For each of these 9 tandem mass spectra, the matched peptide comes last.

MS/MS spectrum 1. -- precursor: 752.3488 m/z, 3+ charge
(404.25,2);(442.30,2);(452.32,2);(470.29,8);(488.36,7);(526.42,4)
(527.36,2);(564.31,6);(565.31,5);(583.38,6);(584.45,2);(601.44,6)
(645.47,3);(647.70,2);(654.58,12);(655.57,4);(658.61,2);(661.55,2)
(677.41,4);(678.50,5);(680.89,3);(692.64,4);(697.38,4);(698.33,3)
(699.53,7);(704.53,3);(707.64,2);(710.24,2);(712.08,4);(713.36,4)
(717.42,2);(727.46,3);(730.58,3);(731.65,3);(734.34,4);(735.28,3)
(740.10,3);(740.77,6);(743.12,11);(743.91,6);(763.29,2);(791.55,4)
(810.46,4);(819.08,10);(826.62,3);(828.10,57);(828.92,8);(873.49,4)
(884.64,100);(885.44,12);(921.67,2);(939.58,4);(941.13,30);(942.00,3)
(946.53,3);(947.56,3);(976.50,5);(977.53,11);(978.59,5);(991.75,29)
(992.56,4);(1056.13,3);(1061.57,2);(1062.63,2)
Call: SGETLIEQDIEDDTSGDFKR
Estimated confidence: strong
Annotated peaks:
* 810.46 = y7
* 828.10 = y14^2
* 884.64 = y15^2
* 941.13 = y16^2
* 991.75 = y17^2
* 488.36 = b5
* 601.44 = b6
* 819.08 = y14-18^2
* 470.29 = b5-18

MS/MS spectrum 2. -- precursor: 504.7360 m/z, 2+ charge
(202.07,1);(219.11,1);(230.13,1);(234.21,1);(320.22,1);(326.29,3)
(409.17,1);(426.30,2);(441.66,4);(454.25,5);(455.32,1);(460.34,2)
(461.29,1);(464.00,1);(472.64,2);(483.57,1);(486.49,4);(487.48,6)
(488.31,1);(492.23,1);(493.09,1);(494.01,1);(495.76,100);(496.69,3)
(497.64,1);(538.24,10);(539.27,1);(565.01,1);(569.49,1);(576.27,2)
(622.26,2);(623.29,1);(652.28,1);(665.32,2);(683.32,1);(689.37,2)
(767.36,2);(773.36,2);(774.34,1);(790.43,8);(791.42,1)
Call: AM[Oxidation]TLDDAAGK
Estimated confidence: strong
Annotated peaks:
* 689.37 = y7
* 790.43 = y8
* 460.34 = y9-18^2
* 495.76 = p-18^2
* 791.42 = y8+i

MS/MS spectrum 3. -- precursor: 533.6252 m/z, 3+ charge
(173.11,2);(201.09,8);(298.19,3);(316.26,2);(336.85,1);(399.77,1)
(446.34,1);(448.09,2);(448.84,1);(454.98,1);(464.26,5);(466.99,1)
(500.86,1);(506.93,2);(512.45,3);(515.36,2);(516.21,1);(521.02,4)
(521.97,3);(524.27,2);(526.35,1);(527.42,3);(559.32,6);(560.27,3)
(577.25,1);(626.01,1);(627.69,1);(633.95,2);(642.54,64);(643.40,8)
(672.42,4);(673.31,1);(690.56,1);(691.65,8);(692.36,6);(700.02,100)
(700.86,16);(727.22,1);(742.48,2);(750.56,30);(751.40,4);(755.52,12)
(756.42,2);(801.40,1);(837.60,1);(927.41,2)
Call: VTDPKEQEIGEIIK
Estimated confidence: very strong
Annotated peaks:
* 559.32 = y5
* 672.42 = y6
* 642.54 = y11^2
* 700.02 = y12^2
* 750.56 = y13^2
* 201.09 = b2
* 316.26 = b3
* 927.41 = b8
* 464.26 = b8^2
* 691.65 = y12-17^2
* 298.19 = b3-18
* 524.27 = b5-17
* 173.11 = a2
* 560.27 = y5+i
* 673.31 = y6+i

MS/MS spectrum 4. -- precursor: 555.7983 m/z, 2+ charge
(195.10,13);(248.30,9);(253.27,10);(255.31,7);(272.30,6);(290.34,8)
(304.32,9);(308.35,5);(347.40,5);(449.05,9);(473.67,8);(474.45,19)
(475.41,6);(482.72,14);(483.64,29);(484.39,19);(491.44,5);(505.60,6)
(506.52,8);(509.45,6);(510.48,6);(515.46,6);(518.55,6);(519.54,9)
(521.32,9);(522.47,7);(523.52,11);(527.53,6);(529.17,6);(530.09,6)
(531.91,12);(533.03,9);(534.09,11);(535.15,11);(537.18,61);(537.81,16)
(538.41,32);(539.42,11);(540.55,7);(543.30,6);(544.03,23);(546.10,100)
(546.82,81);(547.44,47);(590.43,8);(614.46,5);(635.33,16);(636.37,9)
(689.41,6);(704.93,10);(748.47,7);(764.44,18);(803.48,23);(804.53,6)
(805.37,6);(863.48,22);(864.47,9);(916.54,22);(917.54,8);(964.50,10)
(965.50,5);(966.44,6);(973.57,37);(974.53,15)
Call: HGINVNEVTK
Estimated confidence: very strong
Annotated peaks:
* 248.30 = y2
* 347.40 = y3
* 590.43 = y5
* 689.41 = y6
* 803.48 = y7
* 916.54 = y8
* 973.57 = y9
* 195.10 = b2
* 308.35 = b3
* 521.32 = b5
* 635.33 = b6
* 764.44 = b7
* 863.48 = b8
* 964.50 = b9
* 290.34 = b3-18
* 546.82 = p-18^2
* 636.37 = b6+i
* 804.53 = y7+i
* 864.47 = b8+i
* 917.54 = y8+i
* 965.50 = b9+i
* 974.53 = y9+i

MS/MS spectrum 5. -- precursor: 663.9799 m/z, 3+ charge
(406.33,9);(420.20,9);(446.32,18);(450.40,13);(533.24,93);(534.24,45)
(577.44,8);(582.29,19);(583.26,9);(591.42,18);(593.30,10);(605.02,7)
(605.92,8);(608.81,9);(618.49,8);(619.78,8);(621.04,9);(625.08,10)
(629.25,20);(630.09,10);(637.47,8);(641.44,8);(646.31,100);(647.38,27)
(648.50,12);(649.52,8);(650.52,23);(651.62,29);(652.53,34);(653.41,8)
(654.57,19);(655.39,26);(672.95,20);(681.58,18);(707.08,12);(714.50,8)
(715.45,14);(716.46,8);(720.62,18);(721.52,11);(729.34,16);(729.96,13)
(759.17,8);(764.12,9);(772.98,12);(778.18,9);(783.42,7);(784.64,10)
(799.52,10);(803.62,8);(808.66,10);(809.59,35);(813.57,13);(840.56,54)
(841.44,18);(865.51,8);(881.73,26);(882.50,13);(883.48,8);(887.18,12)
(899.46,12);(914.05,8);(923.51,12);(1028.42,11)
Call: C[Carbamidomethyl]GGC[Carbamidomethyl]GHPILDNYISALSR
Estimated confidence: very strong
Annotated peaks:
* 446.32 = y4
* 533.24 = y5
* 646.31 = y6
* 809.59 = y7
* 923.51 = y8
* 681.58 = y12^2
* 887.18 = y16^2
* 629.25 = b6
* 591.42 = b11^2
* 729.34 = b13^2
* 772.98 = b14^2
* 808.66 = b15^2
* 630.09 = b6+i
* 647.38 = y6+i

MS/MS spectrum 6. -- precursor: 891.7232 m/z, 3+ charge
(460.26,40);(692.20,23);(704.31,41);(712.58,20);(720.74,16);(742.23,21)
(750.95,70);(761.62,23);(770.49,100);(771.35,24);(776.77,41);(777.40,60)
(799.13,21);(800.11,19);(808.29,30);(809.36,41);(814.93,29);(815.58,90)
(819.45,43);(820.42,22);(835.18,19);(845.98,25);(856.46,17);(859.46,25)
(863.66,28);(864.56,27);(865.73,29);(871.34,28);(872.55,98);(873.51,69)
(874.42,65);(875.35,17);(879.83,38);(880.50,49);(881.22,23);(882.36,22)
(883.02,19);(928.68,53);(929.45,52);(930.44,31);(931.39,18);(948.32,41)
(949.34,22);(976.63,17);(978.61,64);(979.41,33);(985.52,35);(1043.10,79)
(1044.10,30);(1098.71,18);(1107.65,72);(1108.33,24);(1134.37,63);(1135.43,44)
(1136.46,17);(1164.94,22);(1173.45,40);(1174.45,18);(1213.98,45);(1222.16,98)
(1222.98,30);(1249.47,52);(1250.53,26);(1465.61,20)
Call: TEDNEEVIKDNHDWEDEDSVVR
Estimated confidence: very strong
Annotated peaks:
* 460.26 = y4
* 704.31 = y6
* 819.45 = y7
* 948.32 = y8
* 1134.37 = y9
* 1249.47 = y10
* 750.95 = y12^2
* 808.29 = y13^2
* 872.55 = y14^2
* 928.68 = y15^2
* 978.61 = y16^2
* 1043.10 = y17^2
* 1164.94 = y19^2
* 776.77 = y19^3
* 1222.16 = y20^2
* 1173.45 = b10
* 712.58 = b12^2
* 770.49 = b13^2
* 985.52 = b16^2
* 863.66 = b14^2 or y14-18^2
* 1107.65 = y18^2 or b18^2
* 820.42 = y7+i
* 949.34 = y8+i
* 1135.43 = y9+i
* 1174.45 = b10+i
* 1250.53 = y10+i

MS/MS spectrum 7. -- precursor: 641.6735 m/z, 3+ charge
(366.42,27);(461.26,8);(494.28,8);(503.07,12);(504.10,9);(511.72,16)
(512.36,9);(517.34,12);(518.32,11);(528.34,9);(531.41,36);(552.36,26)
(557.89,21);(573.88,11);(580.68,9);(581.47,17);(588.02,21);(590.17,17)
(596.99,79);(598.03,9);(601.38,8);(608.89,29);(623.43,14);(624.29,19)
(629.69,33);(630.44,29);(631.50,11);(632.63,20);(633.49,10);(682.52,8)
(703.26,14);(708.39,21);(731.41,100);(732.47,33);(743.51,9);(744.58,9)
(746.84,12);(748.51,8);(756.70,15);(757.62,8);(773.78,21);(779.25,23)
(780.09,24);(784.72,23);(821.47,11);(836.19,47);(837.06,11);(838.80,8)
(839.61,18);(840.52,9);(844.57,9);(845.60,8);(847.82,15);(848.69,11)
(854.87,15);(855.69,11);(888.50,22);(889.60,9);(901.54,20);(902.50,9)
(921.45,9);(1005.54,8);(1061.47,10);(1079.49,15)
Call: YAIC[Carbamidomethyl]SAIAATGIPAVVMSK
Estimated confidence: strong
Annotated peaks:
* 731.41 = y7
* 366.42 = y7^2
* 844.57 = y8
* 901.54 = y9
* 629.69 = y13^2
* 708.39 = y15^2
* 779.25 = b7
* 921.45 = b9
* 461.26 = b9^2
* 511.72 = b10^2
* 1079.49 = b11
* 596.99 = b12^2
* 531.41 = b11-18^2
* 836.19 = y17-18^2 or b17-18^2
* 732.47 = y7+i
* 902.50 = y9+i

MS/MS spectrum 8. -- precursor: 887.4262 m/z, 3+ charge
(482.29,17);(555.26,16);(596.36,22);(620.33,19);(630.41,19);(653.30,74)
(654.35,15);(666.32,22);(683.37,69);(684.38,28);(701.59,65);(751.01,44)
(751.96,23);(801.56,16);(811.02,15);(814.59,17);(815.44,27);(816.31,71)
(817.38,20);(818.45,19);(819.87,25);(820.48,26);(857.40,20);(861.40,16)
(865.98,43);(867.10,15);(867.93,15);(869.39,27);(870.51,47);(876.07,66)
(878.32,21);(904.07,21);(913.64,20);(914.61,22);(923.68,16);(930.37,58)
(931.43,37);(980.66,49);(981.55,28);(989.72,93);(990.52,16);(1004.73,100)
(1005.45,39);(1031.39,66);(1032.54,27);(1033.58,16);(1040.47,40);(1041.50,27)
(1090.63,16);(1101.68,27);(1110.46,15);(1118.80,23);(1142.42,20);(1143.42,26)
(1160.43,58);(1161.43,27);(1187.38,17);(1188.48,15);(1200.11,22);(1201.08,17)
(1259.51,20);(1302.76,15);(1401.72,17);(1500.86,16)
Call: ALQQNQPFIFDVVETNYGNGYDK
Estimated confidence: very strong
Annotated peaks:
* 482.29 = y4
* 596.36 = y5
* 653.30 = y6
* 816.31 = y7
* 930.37 = y8
* 1031.39 = y9
* 1160.43 = y10
* 1259.51 = y11
* 630.41 = y11^2
* 811.02 = y14^2
* 989.72 = y17^2
* 1110.46 = y19^2
* 555.26 = b5
* 683.37 = b6
* 1040.47 = b9
* 1302.76 = b11
* 1401.72 = b12
* 701.59 = b12^2
* 1500.86 = b13
* 751.01 = b13^2
* 815.44 = b14^2
* 865.98 = b15^2
* 1004.73 = b17^2
* 1118.80 = b20^2
* 1200.11 = b21^2
* 1142.42 = y10-18
* 1143.42 = y10-17
* 666.32 = b6-17
* 654.35 = y6+i
* 684.38 = b6+i
* 817.38 = y7+i
* 931.43 = y8+i
* 1032.54 = y9+i
* 1041.50 = b9+i
* 1161.43 = y10+i

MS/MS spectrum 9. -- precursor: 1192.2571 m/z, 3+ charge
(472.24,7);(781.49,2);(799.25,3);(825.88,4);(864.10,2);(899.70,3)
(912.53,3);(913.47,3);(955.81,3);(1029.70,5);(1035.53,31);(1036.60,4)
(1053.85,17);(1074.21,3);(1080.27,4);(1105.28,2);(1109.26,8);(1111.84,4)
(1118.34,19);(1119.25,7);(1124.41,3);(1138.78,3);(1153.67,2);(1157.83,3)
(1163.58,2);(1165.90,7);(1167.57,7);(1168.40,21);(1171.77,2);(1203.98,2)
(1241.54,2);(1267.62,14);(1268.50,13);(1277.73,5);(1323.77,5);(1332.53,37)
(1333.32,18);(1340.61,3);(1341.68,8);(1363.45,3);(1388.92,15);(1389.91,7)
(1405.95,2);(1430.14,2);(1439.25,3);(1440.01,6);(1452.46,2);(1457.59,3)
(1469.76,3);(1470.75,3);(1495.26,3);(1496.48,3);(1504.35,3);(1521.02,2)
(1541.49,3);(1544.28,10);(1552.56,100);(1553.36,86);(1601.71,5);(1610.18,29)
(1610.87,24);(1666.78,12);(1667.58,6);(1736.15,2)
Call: NELDPETLEEAVEPVLFEDKPTGQFIINMEK
Estimated confidence: very strong
Annotated peaks:
* 1277.73 = y11
* 1053.85 = y18^2
* 1118.34 = y19^2
* 1167.57 = y20^2
* 1267.62 = y22^2
* 1332.53 = y23^2
* 1388.92 = y24^2
* 1439.25 = y25^2
* 1552.56 = y27^2
* 1035.53 = y27^3
* 1610.18 = y28^2
* 1666.78 = y29^2
* 472.24 = b4
* 799.25 = b7
* 912.53 = b8
* 1241.54 = b11
* 1340.61 = b12
* 1469.76 = b13
* 1163.58 = y10-17
* 1109.26 = y19-18^2
* 1470.75 = b13+i

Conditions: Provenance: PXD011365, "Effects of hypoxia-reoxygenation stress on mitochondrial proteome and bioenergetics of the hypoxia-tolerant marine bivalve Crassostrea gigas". The sample is from Magallana gigas. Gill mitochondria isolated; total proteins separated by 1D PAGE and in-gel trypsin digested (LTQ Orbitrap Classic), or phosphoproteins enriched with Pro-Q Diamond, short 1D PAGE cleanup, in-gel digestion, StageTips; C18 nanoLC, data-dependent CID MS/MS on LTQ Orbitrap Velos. Digestion of the proteins employed trypsin. The fragment scans are low resolution (about ±0.5 m/z).